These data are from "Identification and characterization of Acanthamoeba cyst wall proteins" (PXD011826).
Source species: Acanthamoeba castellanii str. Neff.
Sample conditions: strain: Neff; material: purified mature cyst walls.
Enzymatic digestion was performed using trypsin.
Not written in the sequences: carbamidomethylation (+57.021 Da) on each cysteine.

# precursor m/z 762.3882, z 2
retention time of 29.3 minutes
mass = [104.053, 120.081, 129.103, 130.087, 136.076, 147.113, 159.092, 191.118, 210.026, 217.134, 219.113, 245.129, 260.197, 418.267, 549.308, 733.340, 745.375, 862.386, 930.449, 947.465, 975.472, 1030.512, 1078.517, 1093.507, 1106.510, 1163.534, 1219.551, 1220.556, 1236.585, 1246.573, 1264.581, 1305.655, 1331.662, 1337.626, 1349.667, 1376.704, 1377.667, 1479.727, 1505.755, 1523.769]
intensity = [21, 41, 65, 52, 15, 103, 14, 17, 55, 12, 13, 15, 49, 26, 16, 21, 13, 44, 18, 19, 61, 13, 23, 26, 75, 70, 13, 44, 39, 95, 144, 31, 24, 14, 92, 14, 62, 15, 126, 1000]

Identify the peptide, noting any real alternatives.
FAGWRDELMGTIK (99%)

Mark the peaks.
Imm-M	104.053
Imm-F	120.081
y1-H2O	129.103
y1-NH3	130.087
y1	147.113
Imm-W	159.092
a2	191.118
b2	219.113
y2	260.197
y4	418.267
y5	549.308
b6	733.340
b7	862.386
b8	975.472
a9	1078.517
b9	1106.510
b10	1163.534
a11	1236.585
b11-H2O	1246.573
b11	1264.581
y11	1305.655
a12	1349.667
y12	1376.704
b12	1377.667
prec	1523.769

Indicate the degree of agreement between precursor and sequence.
The calculated m/z is 762.3874, so the error is +1.1 ppm.